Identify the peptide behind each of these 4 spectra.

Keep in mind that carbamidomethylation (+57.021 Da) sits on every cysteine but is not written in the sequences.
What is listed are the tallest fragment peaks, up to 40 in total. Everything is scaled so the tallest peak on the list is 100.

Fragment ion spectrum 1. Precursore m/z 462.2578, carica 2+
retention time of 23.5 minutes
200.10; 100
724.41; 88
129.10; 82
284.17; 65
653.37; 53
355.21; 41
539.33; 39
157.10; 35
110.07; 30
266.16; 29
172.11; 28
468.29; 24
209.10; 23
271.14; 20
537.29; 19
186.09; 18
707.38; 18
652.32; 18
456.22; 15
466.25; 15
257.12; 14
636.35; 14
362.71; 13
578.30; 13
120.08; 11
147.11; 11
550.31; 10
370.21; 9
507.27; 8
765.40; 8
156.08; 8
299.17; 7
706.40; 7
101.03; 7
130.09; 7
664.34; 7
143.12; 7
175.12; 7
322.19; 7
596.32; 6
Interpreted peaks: y1 +K (147.11), y2 +H (284.17), y3 +A (355.21), y4 +L (468.29), y5 +A (539.33), y6 +N (653.37), y7 +A (724.41), y7^2 (362.71), b1 +[Carbamyl]-G (101.03), b2 +V (200.10), b3 +A (271.14), b5 +NA (456.22), y1-H2O (129.10), y1-NH3 (130.09), y2-H2O (266.16), y6-NH3 (636.35), y7-NH3 (707.38), a2 (172.11), internal-AN (186.09), internal-AH (209.10), internal-ANA (257.12), internal-NAL (299.17), internal-LAH (322.19), internal-ANAL (370.21), immonium H (110.07)
Possible peptides:
1. [Carbamyl]-GVANALAHK [firm]
Measured neutral mass: 922.501 Da

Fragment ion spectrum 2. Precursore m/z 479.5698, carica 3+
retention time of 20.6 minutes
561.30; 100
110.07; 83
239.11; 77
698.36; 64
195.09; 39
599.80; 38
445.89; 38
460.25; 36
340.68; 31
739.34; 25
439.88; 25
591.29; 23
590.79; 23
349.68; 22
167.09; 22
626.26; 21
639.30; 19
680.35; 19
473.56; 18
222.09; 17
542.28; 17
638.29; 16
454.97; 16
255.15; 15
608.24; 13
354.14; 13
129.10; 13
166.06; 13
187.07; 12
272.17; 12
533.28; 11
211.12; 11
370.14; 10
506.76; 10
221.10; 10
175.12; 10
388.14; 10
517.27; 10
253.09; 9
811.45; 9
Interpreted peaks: y1 +R (175.12), y2 +P (272.17), y4 +ST (460.25), y5 +T (561.30), y6 +H (698.36), y6^2 (349.68), y7 +I (811.45), y9^2 +SN (506.76), y10^2 +A (542.28), y11^2 +D (599.80), y12^3 +H (445.89), b2 +TH (239.11), b3 +D (354.14), b6 +ASN (626.26), b7 +I (739.34), y2-NH3 (255.15), y6-H2O (680.35), y6-H2O^2 (340.68), y10-H2O^2 (533.28), y11-H2O^2 (590.79), b2-H2O (221.10), b6-H2O (608.24), a2 (211.12), p-H2O^3 (473.56), internal-DA (187.07), internal-HD (253.09), immonium H (110.07), y11-H2O^2 isotope (591.29)
Possible peptides:
1. THDASNIHTSTPR [firm]
Measured neutral mass: 1435.688 Da

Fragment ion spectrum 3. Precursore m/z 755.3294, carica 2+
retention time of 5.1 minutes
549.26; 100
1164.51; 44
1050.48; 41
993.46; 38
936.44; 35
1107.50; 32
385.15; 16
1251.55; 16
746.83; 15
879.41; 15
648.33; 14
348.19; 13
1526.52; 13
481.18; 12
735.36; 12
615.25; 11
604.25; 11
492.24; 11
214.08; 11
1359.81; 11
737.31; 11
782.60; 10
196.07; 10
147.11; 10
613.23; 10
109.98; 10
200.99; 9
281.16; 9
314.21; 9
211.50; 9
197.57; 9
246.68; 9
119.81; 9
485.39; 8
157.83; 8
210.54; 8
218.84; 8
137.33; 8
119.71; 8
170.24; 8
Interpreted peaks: y1 +K (147.11), y4 +GSG (348.19), y6 +GS (492.24), y7 +G (549.26), y8 +V (648.33), y9 +S (735.36), y11 +GS (879.41), y12 +G (936.44), y13 +G (993.46), y14 +G (1050.48), y15 +G (1107.50), y16 +G (1164.51), y17 +S (1251.55), b6-H2O (385.15), b10-H2O (613.23)
Possible peptides:
1. GGGSSGGGGGGSSVGGSGSGK [firm]
Measured neutral mass: 1508.644 Da

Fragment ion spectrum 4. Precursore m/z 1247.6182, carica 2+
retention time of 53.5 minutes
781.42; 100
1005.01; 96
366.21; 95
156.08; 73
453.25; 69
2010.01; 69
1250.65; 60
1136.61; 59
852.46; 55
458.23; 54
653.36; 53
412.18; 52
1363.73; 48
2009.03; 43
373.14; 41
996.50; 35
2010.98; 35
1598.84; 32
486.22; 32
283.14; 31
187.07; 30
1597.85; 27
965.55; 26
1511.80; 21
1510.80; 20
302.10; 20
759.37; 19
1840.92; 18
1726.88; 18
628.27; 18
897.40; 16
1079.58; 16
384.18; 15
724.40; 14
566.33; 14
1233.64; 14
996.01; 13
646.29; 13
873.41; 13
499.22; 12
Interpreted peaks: y1 +H (156.08), y3 +PL (366.21), y4 +S (453.25), y5 +L (566.33), y6 +S (653.36), y7 +A (724.40), y8 +G (781.42), y9 +A (852.46), y10 +L (965.55), y11 +N (1079.58), y12 +G (1136.61), y13 +N (1250.65), y14 +L (1363.73), y15 +F (1510.80), y16 +S (1597.85), y17 +E (1726.88), y18 +N (1840.92), y20 +PA (2009.03), y20^2 (1005.01), b2 +AD (187.07), b4 +EG (373.14), b5 +L (486.22), b9 (897.40), y13-NH3 (1233.64), y20-H2O^2 (996.01), y20-NH3^2 (996.50), a5 (458.23), internal-PAN (283.14), internal-DEG (302.10), internal-PANE (412.18), internal-PANES (499.22), internal-PANESF (646.29), y15 isotope (1511.80)
Possible peptides:
1. ADEGLPANESFLNGNLAGASLSPLH [firm]
Measured neutral mass: 2493.222 Da

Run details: Taxonomy: Homo sapiens. The technique used to fragment the peptides was HCD.